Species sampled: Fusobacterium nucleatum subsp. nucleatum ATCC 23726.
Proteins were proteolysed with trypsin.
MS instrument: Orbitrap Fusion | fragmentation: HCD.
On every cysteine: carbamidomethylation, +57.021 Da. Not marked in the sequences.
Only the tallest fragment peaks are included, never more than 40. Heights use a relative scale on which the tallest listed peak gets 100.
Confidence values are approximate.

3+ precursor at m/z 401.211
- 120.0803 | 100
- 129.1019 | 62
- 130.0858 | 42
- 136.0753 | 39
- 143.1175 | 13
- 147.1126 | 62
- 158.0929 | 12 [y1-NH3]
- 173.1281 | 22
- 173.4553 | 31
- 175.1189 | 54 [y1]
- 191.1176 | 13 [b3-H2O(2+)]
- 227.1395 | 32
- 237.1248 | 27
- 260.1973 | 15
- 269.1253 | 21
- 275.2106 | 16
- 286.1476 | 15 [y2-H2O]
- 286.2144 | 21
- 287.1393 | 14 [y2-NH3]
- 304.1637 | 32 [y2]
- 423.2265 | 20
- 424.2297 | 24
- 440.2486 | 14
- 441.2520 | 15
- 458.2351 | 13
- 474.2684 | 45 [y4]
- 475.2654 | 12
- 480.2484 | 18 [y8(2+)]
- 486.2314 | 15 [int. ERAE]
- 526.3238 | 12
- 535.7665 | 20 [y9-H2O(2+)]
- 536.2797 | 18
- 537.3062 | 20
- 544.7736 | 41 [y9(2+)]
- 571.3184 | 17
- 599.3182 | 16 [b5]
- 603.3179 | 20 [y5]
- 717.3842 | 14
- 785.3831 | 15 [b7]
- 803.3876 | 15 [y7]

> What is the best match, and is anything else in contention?
LERAEEGLER [secure, 99%]

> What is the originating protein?
Tetratricopeptide repeat protein (HMPREF0397_0107, D5RA72), residues 121 to 130.

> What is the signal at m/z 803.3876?
Assignment for m/z 803.3876: y7, i.e. the last 7 residues (AEEGLER), charge 1+.

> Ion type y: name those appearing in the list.
y1, y2, y4, y5, y7, y8 and y9.

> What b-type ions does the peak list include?
b5 and b7.